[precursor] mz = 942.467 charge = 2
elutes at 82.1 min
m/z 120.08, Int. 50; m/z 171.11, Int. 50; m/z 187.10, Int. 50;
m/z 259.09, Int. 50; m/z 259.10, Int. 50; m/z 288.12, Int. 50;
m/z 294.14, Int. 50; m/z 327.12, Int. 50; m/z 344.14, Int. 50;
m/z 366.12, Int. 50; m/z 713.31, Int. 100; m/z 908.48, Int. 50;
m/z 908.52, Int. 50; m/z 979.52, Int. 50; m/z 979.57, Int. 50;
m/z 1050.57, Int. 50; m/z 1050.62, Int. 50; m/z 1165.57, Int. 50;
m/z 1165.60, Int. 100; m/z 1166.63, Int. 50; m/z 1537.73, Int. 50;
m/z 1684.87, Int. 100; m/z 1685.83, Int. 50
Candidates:
* AQFGSDLDAATQYVLER, 90%
Mods: none
Bond coverage: 5 of 16
Protein: ATP synthase subunit alpha (atpA, Q96550)
Location: 467-483
Species: Chlamydomonas reinhardtii
Measured neutral mass: 1882.919 Da
Termini: one end was not made by the enzyme
Ions assigned:
m/z 120.08, Int. 50 ?; m/z 171.11, Int. 50 ?; m/z 187.10, Int. 50 ?;
m/z 259.09, Int. 50 ?; m/z 259.10, Int. 50 ?; m/z 288.12, Int. 50 ?;
m/z 294.14, Int. 50 ?; m/z 327.12, Int. 50 ?; m/z 344.14, Int. 50 ?;
m/z 366.12, Int. 50 ?; m/z 713.31, Int. 100 ?; m/z 908.48, Int. 50 y7;
m/z 908.52, Int. 50 ?; m/z 979.52, Int. 50 y8; m/z 979.57, Int. 50 ?;
m/z 1050.57, Int. 50 y9; m/z 1050.62, Int. 50 ?; m/z 1165.57, Int. 50 y10;
m/z 1165.60, Int. 100 ?; m/z 1166.63, Int. 50 ?; m/z 1537.73, Int. 50 y14;
m/z 1684.87, Int. 100 ?; m/z 1685.83, Int. 50 ?

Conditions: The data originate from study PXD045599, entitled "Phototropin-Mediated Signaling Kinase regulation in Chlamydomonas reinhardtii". Sample origin: Chlamydomonas reinhardtii. Cell lysis, methanol-chloroform precipitation, trypsin digestion, C18 cleanup, Fe-IMAC phosphopeptide enrichment, nanoUPLC C18 separation, TripleTOF 5600, label-free. Digestion protease: trypsin. Analysis was carried out on TripleTOF 5600.